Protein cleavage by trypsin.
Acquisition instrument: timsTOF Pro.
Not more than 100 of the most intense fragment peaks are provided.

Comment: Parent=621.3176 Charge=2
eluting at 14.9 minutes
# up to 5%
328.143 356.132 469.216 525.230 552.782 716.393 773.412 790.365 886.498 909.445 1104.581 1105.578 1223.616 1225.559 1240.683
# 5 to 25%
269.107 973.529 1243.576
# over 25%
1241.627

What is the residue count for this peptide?
Residue count: 11.

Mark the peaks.
716.39  y6
773.41  y7 +G
886.50  y8 +L
973.53  y9 +S
1104.58  y10 +M
552.78  y10++
269.11  b2 +HM
356.13  b3 +S
469.22  b4 +L
328.14  a3
1241.63  precursor
1105.58  y10 13C

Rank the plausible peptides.
HMSLGGEEILR
Confidence: firm, 99%